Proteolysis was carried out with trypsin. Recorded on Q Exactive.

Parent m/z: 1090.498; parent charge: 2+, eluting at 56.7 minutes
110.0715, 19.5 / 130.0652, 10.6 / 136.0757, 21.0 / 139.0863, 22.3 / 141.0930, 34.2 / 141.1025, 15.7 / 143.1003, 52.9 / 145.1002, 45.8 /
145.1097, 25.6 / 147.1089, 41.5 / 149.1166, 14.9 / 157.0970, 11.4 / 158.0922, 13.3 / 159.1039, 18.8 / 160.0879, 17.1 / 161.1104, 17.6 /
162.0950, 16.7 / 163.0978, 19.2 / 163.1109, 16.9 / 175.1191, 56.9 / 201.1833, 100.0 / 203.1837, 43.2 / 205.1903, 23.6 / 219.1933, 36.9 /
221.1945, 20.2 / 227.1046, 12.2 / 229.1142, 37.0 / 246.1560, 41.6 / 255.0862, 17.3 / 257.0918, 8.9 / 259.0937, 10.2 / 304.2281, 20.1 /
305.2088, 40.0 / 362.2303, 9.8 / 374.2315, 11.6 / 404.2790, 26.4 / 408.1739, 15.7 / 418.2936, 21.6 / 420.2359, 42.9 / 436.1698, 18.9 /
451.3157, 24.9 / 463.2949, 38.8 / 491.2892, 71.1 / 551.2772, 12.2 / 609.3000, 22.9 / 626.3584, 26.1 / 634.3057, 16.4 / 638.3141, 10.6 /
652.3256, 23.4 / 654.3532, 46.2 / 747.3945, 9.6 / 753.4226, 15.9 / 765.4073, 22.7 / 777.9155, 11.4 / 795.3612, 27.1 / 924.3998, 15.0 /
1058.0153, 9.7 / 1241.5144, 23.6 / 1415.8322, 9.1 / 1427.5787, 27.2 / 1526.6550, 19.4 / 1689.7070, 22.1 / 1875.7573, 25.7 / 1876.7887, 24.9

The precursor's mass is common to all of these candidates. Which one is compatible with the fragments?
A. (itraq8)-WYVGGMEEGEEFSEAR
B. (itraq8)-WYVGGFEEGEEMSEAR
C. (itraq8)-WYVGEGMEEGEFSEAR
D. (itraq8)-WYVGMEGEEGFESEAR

Which one? C, (itraq8)-WYVGEGMEEGEFSEAR. How many b and y ions match? 10 for A, 8 for B, 12 for C and 10 for D.

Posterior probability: 99%
Peak annotations: 136.0757 -> imm Y, 158.0922 -> y1-NH3, 175.1191 -> y1, 246.1560 -> y2, 463.2949 -> a1, 491.2892 -> b1, 609.3000 -> y5, 626.3584 -> a2, 654.3532 -> b2, 753.4226 -> b3, 795.3612 -> y7, 924.3998 -> y8, 1241.5144 -> y11, 1427.5787 -> y13, 1526.6550 -> y14, 1689.7070 -> y15